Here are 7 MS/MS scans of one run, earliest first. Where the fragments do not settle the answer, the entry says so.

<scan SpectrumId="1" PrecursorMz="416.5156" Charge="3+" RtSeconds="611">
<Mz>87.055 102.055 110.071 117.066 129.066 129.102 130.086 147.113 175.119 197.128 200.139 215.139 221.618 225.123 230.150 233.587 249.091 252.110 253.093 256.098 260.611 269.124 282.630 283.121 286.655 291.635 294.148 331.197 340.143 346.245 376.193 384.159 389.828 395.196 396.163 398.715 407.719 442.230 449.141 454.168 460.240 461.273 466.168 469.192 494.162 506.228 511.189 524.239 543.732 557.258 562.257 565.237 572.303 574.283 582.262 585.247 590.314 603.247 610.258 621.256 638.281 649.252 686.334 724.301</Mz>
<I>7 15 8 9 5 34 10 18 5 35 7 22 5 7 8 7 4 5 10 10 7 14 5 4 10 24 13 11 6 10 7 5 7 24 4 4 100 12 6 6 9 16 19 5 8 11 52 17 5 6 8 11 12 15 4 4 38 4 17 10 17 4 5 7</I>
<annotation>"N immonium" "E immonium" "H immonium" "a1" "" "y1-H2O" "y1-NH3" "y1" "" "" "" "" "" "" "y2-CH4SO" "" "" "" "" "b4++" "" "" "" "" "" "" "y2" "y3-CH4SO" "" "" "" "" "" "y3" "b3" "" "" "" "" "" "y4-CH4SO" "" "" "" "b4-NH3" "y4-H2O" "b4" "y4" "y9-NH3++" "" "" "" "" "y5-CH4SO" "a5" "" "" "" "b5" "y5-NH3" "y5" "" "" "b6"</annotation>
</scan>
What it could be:
1. [Carbamidomethyl]-SNHDVNETM[Oxidation]K 55%
2. SNH[Carbamidomethyl]DVNETM[Oxidation]K 15%
Same sequence; the site is what is uncertain.

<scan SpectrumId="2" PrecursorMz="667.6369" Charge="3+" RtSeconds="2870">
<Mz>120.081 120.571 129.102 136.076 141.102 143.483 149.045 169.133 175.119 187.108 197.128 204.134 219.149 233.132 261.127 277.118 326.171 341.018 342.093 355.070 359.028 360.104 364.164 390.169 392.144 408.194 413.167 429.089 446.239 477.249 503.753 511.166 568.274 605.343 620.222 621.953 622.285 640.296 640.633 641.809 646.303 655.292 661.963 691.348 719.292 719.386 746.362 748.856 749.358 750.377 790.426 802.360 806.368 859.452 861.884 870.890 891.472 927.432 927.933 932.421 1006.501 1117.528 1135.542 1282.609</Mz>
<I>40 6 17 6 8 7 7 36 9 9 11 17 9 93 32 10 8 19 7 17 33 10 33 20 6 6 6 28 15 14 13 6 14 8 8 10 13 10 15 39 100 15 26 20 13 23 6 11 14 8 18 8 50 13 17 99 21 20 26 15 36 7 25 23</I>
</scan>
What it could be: no confident match

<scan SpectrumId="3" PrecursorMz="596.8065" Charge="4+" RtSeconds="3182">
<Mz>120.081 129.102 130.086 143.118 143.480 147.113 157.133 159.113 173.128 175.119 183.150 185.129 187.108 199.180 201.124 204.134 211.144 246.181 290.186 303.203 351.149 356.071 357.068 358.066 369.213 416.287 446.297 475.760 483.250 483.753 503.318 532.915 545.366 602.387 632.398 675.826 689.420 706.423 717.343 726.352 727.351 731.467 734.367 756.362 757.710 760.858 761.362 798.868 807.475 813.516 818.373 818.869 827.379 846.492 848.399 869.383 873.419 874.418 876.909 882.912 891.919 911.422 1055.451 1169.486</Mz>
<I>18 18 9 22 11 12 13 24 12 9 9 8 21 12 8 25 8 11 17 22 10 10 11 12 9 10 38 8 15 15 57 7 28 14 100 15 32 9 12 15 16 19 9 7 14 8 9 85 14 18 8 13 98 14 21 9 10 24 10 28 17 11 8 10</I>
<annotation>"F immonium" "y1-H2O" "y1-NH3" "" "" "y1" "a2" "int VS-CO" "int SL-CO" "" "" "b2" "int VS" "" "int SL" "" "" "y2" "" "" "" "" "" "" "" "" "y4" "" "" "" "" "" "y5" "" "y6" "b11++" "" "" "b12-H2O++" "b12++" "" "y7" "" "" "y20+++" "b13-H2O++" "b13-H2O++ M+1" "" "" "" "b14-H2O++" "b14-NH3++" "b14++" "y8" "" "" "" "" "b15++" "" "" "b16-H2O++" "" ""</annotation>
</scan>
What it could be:
1. IADK[Carbamidomethyl]NADDRFFTSDVSVSLVK 25%
2. IADKNADD[Carbamidomethyl]RFFTSDVSVSLVK 10%
3. IADKNAD[Carbamidomethyl]DRFFTSDVSVSLVK 10%
4. IAD[Carbamidomethyl]KNADDRFFTSDVSVSLVK 10%
Same sequence; the site is what is uncertain.

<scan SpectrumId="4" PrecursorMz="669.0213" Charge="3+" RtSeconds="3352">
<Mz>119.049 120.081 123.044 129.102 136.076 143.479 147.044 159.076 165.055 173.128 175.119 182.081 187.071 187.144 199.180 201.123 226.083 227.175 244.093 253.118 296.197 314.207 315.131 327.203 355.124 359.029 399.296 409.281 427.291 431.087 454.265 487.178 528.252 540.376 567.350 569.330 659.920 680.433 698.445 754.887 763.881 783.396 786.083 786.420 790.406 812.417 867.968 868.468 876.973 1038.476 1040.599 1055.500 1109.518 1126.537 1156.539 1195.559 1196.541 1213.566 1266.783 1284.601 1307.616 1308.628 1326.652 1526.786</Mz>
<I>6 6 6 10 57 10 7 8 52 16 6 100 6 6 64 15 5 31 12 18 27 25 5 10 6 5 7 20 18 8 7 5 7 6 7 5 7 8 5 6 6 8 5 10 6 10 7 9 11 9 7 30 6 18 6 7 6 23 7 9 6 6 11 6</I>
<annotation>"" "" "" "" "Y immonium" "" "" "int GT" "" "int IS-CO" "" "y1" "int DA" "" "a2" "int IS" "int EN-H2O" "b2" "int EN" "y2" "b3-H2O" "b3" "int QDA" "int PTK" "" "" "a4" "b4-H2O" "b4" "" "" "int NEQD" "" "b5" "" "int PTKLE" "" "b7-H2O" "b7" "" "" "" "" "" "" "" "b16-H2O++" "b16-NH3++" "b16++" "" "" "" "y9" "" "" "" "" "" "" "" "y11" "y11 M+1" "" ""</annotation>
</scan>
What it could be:
1. IISILGTPTKLENEQDAY 99%
Molecular formula: C89H145N21O31 | Mass error: +0.3 ppm

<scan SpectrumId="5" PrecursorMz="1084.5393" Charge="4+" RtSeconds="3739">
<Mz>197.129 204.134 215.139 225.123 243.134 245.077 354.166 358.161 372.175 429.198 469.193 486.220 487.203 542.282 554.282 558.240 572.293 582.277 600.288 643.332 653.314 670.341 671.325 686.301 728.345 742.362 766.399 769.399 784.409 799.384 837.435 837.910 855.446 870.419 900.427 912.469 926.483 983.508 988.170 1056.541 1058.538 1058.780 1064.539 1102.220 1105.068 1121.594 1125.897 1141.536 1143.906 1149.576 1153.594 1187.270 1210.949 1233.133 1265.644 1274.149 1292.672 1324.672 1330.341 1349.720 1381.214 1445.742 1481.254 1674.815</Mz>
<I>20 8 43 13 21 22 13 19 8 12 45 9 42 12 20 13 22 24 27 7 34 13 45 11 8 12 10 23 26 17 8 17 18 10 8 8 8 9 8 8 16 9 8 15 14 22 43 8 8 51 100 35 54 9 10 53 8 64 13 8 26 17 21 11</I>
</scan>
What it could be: no reliable match

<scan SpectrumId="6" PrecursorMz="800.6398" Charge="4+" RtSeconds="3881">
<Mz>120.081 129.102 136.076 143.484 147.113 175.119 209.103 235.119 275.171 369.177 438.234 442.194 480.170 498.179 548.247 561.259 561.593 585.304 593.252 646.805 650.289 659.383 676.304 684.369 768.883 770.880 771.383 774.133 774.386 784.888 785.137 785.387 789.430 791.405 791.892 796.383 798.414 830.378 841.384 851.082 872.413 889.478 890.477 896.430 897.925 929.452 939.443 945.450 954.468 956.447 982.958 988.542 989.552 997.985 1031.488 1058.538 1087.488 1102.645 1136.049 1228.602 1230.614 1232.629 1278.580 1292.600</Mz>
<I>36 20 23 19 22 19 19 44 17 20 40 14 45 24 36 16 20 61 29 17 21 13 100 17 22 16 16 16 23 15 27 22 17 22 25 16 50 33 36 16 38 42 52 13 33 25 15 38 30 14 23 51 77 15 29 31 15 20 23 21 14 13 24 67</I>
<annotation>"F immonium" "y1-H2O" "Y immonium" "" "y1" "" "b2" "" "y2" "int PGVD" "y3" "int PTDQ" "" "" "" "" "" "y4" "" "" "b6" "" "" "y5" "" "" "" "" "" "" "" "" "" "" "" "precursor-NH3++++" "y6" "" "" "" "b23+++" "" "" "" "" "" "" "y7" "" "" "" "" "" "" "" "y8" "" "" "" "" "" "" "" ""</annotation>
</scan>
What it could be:
1. HAPTDQPGVDAYK[Carboxymethyl]QMLISMLM[Oxidation]NVFYQK 20%
2. HAPTDQPGVDAYK[Carboxymethyl]QMLISM[Oxidation]LMNVFYQK 10%
3. HAPTDQPGVDAYK[Carboxymethyl]QM[Oxidation]LISMLMNVFYQK 5%
Same sequence; the site is what is uncertain.

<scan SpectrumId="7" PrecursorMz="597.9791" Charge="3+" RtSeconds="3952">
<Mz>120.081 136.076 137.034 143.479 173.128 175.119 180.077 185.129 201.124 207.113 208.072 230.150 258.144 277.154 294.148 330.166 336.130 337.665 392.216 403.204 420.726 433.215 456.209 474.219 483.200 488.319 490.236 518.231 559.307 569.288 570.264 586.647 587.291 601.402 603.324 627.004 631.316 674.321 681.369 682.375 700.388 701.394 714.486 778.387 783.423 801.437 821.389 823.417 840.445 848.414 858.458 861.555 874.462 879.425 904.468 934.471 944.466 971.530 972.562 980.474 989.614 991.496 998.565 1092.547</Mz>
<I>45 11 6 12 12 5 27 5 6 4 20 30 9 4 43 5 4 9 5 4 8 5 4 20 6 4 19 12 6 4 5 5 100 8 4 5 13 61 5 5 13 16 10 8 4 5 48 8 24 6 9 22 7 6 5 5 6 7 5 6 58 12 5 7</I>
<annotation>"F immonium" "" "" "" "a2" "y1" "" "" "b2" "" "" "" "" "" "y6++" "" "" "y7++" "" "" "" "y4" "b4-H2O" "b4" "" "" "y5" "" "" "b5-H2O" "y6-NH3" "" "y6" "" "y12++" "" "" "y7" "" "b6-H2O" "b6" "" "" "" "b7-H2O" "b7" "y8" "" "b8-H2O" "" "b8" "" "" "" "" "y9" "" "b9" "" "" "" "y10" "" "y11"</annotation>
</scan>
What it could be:
1. SITD[Carbamidomethyl]ILTGLFSPGSGNR 35%
2. [Carbamidomethyl]-SITDILTGLFSPGSGNR 30%
Same sequence; the site is what is uncertain.

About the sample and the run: Derived from Caenorhabditis elegans. Sample conditions: treatment: BS3 cross-linking; dose: 0.5 mM BS3; extract: in-gel trypsin digest of cross-linked bands. Protease: trypsin. The data come from Orbitrap Ascend.